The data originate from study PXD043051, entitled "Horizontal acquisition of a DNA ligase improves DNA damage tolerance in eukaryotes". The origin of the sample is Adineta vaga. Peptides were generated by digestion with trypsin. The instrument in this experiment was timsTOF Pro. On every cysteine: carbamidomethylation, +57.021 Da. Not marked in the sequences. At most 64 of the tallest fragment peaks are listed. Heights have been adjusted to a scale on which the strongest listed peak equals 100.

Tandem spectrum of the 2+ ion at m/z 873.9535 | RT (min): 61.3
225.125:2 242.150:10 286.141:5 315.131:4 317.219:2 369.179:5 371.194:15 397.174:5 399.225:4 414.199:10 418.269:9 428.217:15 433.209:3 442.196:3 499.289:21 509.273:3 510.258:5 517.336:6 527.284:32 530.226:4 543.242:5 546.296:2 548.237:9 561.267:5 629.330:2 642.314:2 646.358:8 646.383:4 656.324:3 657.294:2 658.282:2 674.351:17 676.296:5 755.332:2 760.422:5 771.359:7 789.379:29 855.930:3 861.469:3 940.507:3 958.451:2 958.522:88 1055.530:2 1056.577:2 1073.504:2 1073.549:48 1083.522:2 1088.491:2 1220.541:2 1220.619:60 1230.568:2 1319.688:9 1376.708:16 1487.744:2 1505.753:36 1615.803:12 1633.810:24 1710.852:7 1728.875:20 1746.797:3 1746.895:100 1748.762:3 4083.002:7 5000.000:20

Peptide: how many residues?
Its length is 16 residues.

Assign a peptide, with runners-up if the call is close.
IQEGVFDPTNEVTGIK
Probability correct: 99%

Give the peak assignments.
225.125 (b_2-NH3); 242.150 (b_2); 286.141 (EGV internal); 315.131 (QEG internal); 317.219 (y_3); 371.194 (b_3); 414.199 (QEGV internal); 418.269 (y_4); 428.217 (b_4); 433.209 (EGVF internal); 442.196 (PTNE internal); 499.289 (a_5); 509.273 (b_5-H2O); 510.258 (b_5-NH3); 517.336 (y_5); 527.284 (b_5); 642.314 (PTNEVT internal); 646.358 (a_6); 646.383 (y_6); 674.351 (b_6); 760.422 (y_7); 789.379 (b_7); 861.469 (y_8); 940.507 (y_9-H2O); 958.522 (y_9); 1055.530 (y_10-H2O); 1073.549 (y_10); 1083.522 (b_10-H2O); 1220.619 (y_11); 1230.568 (b_11); 1319.688 (y_12); 1376.708 (y_13); 1487.744 (y_14-H2O); 1505.753 (y_14); 1615.803 (y_15-H2O); 1633.810 (y_15); 1746.895 (precursor)

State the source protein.
Tetratricopeptide repeat protein 5 OB fold domain-containing protein (EDS130_LOCUS37507, A0A815MJ79, Adineta ricciae), residues 171 to 186 (shared; other genes: 4).

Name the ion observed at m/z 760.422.
Identity of m/z 760.422: y_7 - the last 7 residues (NEVTGIK), charge 1+.